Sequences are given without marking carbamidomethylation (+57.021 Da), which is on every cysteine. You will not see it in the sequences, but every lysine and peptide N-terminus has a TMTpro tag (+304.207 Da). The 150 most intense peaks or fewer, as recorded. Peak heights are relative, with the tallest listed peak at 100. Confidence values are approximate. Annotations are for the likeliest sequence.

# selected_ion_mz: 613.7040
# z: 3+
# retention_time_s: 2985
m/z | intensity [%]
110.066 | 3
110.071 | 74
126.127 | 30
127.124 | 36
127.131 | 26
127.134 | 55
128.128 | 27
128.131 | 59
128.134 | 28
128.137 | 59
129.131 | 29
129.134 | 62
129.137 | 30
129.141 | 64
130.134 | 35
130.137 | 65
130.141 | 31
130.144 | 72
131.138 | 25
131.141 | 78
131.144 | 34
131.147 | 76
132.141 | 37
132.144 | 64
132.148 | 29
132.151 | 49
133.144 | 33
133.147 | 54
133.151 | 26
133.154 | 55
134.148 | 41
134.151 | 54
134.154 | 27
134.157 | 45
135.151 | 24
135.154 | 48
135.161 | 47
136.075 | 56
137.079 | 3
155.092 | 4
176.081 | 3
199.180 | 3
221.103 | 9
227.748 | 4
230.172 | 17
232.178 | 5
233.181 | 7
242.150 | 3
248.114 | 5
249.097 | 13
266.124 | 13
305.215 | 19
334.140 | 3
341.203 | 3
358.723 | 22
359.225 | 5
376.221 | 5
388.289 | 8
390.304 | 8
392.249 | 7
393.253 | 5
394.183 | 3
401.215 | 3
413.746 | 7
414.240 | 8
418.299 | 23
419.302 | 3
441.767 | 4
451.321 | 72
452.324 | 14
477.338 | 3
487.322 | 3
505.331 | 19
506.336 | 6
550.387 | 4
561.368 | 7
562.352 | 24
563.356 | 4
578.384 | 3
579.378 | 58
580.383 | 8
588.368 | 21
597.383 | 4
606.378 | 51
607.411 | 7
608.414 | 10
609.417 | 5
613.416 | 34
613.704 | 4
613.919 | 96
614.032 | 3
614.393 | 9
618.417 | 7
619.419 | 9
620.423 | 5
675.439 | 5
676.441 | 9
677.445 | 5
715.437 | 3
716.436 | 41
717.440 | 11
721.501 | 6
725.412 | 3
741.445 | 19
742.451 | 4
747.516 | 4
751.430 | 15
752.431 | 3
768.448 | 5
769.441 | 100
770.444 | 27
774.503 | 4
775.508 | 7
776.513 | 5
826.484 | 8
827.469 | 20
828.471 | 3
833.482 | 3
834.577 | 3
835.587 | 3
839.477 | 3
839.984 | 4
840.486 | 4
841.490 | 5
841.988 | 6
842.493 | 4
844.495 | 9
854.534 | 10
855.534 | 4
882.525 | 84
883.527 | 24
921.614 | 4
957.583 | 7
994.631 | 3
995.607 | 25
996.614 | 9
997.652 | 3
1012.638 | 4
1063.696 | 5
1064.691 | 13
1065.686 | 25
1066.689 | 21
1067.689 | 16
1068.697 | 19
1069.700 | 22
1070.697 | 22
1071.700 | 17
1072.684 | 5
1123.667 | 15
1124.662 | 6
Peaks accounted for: 451.321 -> y1; 579.378 -> y2; 716.436 -> y3; 358.723 -> y3²⁺; 844.495 -> y4; 957.583 -> y5; 418.299 -> b1; 505.331 -> b2; 606.378 -> b3; 769.441 -> b4; 882.525 -> b5; 995.607 -> b6; 1123.667 -> b7; 561.368 -> y2-H2O; 562.352 -> y2-NH3; 826.484 -> y4-H2O; 827.469 -> y4-NH3; 414.240 -> y4-NH3²⁺; 487.322 -> b2-H2O; 588.368 -> b3-H2O; 751.430 -> b4-H2O; 390.304 -> a1; 477.338 -> a2; 578.384 -> a3; 741.445 -> a4; 854.534 -> a5; 613.704 -> precursor³⁺; 242.150 -> int. IQ; 266.124 -> int. QH; 394.183 -> int. QHQ; 110.071 -> imm H; 136.075 -> imm Y; 305.215 -> whole tag; 126.127 -> reporter; 127.124 -> reporter; 127.131 -> reporter; 127.134 -> reporter; 128.128 -> reporter; 128.131 -> reporter; 128.134 -> reporter; 128.137 -> reporter; 129.131 -> reporter; 129.134 -> reporter; 129.137 -> reporter; 129.141 -> reporter; 130.134 -> reporter; 130.137 -> reporter; 130.141 -> reporter; 130.144 -> reporter; 131.138 -> reporter; 131.141 -> reporter; 131.144 -> reporter; 131.147 -> reporter; 132.141 -> reporter; 132.144 -> reporter; 132.148 -> reporter; 132.151 -> reporter; 133.144 -> reporter; 133.147 -> reporter; 133.151 -> reporter; 133.154 -> reporter; 134.148 -> reporter; 134.151 -> reporter; 134.154 -> reporter; 134.157 -> reporter; 135.151 -> reporter; 135.154 -> reporter; 135.161 -> reporter; 137.079 -> imm Y isotope; 359.225 -> y3²⁺ isotope; 419.302 -> b1 isotope; 452.324 -> y1 isotope; 506.336 -> b2 isotope; 563.356 -> y2-NH3 isotope; 580.383 -> y2 isotope; 717.440 -> y3 isotope; 742.451 -> a4 isotope; 752.431 -> b4-H2O isotope; 770.444 -> b4 isotope; 828.471 -> y4-NH3 isotope; 855.534 -> a5 isotope; 883.527 -> b5 isotope; 996.614 -> b6 isotope; 1124.662 -> b7 isotope
Ranked matches:
1. LSTYLIQHQK: firm
Mods: only the fixed ones | Molecular formula: C72[13C]14H141N17[15N]4O22 | Calculated mass: 1838.0911 Da | Intensity explained: 81% | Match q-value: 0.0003 | Precursor neutral mass: 1838.090 Da

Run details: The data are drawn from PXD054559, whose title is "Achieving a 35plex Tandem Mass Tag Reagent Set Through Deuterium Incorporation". Species sampled: Homo sapiens. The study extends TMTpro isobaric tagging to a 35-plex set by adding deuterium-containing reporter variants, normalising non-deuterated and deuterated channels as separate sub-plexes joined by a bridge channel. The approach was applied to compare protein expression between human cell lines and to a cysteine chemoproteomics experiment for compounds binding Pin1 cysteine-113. Protein cleavage by trypsin. MS/MS fragmentation: HCD.